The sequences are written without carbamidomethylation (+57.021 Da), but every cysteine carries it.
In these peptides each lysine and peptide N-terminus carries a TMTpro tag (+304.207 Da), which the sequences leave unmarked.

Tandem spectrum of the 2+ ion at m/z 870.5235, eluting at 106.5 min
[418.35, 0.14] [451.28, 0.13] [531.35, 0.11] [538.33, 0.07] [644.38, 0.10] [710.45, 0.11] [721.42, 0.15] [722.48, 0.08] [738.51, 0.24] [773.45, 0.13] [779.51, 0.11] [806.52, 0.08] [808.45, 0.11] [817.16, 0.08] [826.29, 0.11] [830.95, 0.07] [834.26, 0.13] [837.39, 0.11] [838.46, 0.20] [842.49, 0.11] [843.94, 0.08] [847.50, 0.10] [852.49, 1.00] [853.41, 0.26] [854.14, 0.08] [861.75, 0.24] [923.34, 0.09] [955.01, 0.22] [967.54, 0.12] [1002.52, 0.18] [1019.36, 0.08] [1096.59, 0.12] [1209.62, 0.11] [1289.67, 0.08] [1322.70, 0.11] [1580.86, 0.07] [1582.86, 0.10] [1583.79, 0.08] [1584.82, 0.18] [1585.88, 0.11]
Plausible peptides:
1) LLLENDSLSK - 99%
Modified residues: only the fixed ones; Monoisotopic mass: 1739.0326 Da; Precursor mass error: -0.1 ppm; Matched intensity: 37%; Bond coverage: 7 of 9; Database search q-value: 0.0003; Neutral mass: 1739.032 Da; Order taken from the database: N5-D6, S7-L8
Annotation:
  861.75 p-H2O(2+)
  738.51 y4
  1002.52 b6
  721.42 y4-NH3
  418.35 b1
  773.45 b4
  451.28 y1
  1096.59 y7
  967.54 y6
  1209.62 y8
  531.35 b2
  1322.70 y9
  644.38 b3
  722.48 y4-NH3 iso1
  1289.67 b9
  538.33 y2

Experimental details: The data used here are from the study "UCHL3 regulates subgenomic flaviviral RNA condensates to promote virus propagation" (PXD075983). Sample species: Homo sapiens. The study asks which host proteins associate with Zika virus subgenomic flaviviral RNA (sfRNA) during infection. HEK293 cells expressing a BoxB-tagged sfRNA or a control RNA motif together with the BASU biotin ligase were infected with Zika virus or mock-infected, and biotinylated proteins were captured on streptavidin and quantified by isobaric-labelled LC-MS/MS. The digest was prepared with trypsin. Measured on Q Exactive HF (CID). The fragment scans are low resolution (about ±0.5 m/z).